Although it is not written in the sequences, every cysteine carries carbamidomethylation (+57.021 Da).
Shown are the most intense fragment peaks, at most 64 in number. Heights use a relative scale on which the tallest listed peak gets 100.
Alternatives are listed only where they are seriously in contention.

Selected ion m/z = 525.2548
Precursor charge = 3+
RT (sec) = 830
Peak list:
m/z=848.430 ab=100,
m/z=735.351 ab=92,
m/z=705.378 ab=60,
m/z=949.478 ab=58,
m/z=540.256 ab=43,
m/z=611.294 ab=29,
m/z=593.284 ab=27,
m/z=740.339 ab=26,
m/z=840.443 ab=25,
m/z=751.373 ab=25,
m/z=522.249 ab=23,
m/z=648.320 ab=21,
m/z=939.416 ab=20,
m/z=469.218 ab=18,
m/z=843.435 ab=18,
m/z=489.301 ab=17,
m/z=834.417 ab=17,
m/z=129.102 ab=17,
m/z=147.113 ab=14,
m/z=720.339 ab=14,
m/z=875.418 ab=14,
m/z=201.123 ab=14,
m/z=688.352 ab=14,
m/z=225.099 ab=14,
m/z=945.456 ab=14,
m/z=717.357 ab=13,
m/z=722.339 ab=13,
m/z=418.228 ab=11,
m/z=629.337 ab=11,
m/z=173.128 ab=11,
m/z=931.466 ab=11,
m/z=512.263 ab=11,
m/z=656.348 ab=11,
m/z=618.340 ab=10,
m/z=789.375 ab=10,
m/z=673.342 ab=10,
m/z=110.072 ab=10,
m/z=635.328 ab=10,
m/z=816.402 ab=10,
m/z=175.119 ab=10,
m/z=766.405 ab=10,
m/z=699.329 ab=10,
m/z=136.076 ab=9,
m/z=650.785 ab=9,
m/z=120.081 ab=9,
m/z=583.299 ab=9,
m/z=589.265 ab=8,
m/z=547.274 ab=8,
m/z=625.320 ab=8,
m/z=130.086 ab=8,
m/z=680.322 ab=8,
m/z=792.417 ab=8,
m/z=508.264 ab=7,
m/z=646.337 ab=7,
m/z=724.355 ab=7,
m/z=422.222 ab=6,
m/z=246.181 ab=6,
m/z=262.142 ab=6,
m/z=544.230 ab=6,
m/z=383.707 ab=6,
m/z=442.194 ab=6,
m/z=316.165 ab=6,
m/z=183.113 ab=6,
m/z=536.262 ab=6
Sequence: HSPFAAEESEGSVVK (confident)
Share of listed intensity explained: 39% | Cleavages seen: 11 of 14 | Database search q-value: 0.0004 | Protein: Peptidase S26 domain-containing protein (PPAR00522_LOCUS9435, A0A7S0UZE0) | Residues: 205-219 | Measured neutral mass: 1572.743 Da | Residues whose order the peaks leave open: H1-S2, P3-F4, G11-S12
Peak labels: 705.378 is y(7), 540.256 is b(5), 611.294 is b(6), 593.284 is b(6)-H2O, 740.339 is b(7), 522.249 is b(5)-H2O, 469.218 is b(4), 489.301 is y(5), 834.417 is y(8), 129.102 is y(1)-H2O, 147.113 is y(1), 688.352 is y(7)-NH3, 225.099 is b(2), 945.456 is y(9)-H2O, 173.128 is y(3)(2+), 512.263 is a(5), 618.340 is y(6), 110.072 is immonium H, 816.402 is y(8)-H2O, 120.081 is immonium F, 583.299 is a(6), 130.086 is y(1)-NH3, 246.181 is y(2), 316.165 is PFA internal

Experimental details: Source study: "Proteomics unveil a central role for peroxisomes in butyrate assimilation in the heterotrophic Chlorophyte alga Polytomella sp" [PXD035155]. The sample was obtained from Polytomella sp. SAG 198.80. Protease for the digest: trypsin. The data come from Q Exactive HF.